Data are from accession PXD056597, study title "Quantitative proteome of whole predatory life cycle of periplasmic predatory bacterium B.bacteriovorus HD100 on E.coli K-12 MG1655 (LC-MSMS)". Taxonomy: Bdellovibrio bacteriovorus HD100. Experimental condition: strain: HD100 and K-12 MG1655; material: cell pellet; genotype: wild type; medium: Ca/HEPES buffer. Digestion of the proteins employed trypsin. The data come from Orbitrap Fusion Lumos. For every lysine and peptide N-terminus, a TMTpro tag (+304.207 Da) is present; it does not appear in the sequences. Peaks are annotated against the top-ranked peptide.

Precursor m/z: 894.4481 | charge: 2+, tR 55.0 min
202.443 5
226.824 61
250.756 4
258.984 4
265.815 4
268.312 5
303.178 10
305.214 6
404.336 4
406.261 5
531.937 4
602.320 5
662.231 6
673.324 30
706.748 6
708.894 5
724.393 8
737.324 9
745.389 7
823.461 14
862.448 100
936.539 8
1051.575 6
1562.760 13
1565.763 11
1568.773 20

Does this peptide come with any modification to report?
Yes. Modification(s): oxidation on M9.

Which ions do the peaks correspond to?
303.18	y(2)
305.21	cleaved tag
406.26	b(1)
673.32	y(6)-CH4SO
724.39	b(4)
737.32	y(6)
823.46	b(5)
862.45	prec-CH4SO 2+
936.54	b(6)
1051.58	b(7)

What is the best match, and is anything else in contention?
1) TGNFVIDSM(+15.99)AEQR (prob. 99%)

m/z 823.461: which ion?
Peak m/z 823.461 -> b(5): the first 5 residues (TGNFV), charge 1+.

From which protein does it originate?
CTP synthase (pyrG, Q6MPP0), residues 412 to 424.

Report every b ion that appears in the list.
b1, b4, b5, b6 and b7.

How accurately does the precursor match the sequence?
The mass error is -1.6 ppm, as the calculated m/z is 894.4495.